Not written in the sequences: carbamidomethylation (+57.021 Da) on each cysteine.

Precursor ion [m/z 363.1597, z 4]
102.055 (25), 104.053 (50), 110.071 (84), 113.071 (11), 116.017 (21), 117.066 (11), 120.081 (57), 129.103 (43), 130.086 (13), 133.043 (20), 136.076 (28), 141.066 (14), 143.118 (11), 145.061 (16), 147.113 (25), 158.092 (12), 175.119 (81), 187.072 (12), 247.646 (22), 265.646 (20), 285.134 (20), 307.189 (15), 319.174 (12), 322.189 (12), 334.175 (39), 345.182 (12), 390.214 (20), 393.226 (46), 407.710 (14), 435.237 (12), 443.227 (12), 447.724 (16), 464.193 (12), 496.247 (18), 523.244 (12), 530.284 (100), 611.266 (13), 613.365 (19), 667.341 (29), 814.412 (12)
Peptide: MSGECAFHHAFR (confident, 99%)
Molecular formula: C62H88N20O17S2; Calculated mass: 1448.6078 Da; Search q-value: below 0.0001; Precursor neutral mass: 1448.610 Da; Order taken from the database: M1-E4
Peak labels:
102.055 25 imm. E
104.053 50 imm. M
110.071 84 imm. H
113.071 11 none
116.017 21 none
117.066 11 SG-CO internal
120.081 57 imm. F
129.103 43 none
130.086 13 none
133.043 20 imm. C(cam)
136.076 28 none
141.066 14 none
143.118 11 none
145.061 16 SG internal
147.113 25 none
158.092 12 y1-NH3
175.119 81 y1
187.072 12 GE internal
247.646 22 none
265.646 20 y4(2+)
285.134 20 FH internal
307.189 15 none
319.174 12 none
322.189 12 y2
334.175 39 y5(2+)
345.182 12 none
390.214 20 none
393.226 46 y3
407.710 14 y6(2+)
435.237 12 none
443.227 12 y7(2+)
447.724 16 none
464.193 12 none
496.247 18 none
523.244 12 y8(2+)
530.284 100 y4
611.266 13 none
613.365 19 none
667.341 29 y5
814.412 12 y6

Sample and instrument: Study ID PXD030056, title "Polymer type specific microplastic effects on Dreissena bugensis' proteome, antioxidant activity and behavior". Species of origin: Dreissena rostriformis bugensis. Recorded for this sample: material: digestive gland. Proteins were cut into peptides with trypsin. Instrument = Q Exactive HF-X.